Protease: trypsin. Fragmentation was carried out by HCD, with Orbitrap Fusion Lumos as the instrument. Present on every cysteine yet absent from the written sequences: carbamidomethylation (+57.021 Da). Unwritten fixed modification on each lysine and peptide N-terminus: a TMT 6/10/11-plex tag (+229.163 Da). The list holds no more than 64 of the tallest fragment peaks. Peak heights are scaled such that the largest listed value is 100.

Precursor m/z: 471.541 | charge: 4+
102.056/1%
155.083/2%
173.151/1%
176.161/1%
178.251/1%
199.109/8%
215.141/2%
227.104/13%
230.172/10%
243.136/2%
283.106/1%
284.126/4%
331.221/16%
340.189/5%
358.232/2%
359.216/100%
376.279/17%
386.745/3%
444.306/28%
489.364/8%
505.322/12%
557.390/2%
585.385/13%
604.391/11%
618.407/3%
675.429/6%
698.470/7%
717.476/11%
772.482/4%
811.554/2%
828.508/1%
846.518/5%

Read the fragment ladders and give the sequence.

The neutral mass calculated from the precursor m/z 471.541 and charge 4+ is 1882.135 Da.

Beginning at water plus a proton (19.018), read the y ions from the C-terminus:
y1 376.279: +357.261 = K(+229.16)
y2 489.364: +113.085 = L/I
y3 618.407: +129.043 = E
y4 675.429: +57.022 = G
y5 772.482: +97.053 = P
Delta mass, final y ion to intact peptide (MH+): 1110.66 = unidentified residues

b ladder from the N-terminus, baseline proton = 1.007:
b1 359.216: +358.209 = E with the terminal +229.16
b3 585.385: +226.169 = a mass that would fit L/I + L/I
b4 698.470: +113.085 = L/I
b5 811.554: +113.084 = L/I

Across the two ladders, b 811.554 to the complement of y 772.482: 300.11 = tentatively H + Y, or N + W, order unknown

The steps fix E(226.169 Da)LL(300.11 Da)PGELK, where a mass stands for residues that they leave open. Leu and Ile weigh the same, so both are written L.

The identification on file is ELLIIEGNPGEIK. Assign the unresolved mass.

226.169 = LL (calculated 226.168)
300.11 = EGN (calculated 300.107)
Whole peptide: calculated 1882.118 Da, measured 1882.135.

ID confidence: 99%
Marked peaks: y1 (376.279) | y2 (489.364) | y3 (618.407) | y4 (675.429) | y5 (772.482) | y5^2+ (386.745) | b1 (359.216) | b3 (585.385) | b4 (698.470) | b5 (811.554) | a1 (331.221) | a2 (444.306) | a3 (557.390) | int. PG (155.083) | int. IE-CO (215.141) | int. IE (243.136) | int. PGE (284.126) | imm. E (102.056) | cleaved tag (230.172)